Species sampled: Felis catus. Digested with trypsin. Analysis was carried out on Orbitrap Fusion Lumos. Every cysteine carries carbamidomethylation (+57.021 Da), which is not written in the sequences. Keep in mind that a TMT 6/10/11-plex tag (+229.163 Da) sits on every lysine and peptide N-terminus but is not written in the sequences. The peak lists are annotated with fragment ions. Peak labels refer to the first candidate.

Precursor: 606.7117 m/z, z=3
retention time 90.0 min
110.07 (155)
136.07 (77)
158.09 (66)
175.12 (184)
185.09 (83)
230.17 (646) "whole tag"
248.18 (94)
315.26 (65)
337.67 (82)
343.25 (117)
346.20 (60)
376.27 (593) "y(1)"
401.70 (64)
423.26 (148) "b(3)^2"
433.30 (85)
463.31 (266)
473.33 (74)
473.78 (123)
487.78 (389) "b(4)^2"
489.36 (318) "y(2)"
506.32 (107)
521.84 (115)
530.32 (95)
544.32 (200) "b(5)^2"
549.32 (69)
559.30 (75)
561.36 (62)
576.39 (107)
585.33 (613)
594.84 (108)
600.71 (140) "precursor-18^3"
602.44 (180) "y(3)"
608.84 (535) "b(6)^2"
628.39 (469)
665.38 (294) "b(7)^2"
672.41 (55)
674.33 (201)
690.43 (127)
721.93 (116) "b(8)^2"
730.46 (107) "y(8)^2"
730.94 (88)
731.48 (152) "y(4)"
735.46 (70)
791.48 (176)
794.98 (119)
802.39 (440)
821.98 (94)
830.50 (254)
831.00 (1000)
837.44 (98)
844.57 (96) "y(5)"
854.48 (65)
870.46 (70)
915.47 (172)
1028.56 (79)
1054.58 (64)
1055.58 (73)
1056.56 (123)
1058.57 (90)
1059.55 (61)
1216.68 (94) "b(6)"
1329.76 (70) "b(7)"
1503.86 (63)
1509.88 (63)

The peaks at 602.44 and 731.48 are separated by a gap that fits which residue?
Between the peaks lies a gap of 129.04, matching glutamate (E), for which the residue mass is 129.04.

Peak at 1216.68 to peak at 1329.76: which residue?
A residue mass of 113.08, that of leucine or isoleucine (L/I), matches the observed gap of 113.08.

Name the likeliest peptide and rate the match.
{"EKEELELLK": "confident"}
Probably mixed in: ILGDPEALR [z=2] - y(1) = 175.12 | y(5) = 585.33 | b(4) = 628.39 | b(6) = 854.48 | y(8) = 870.46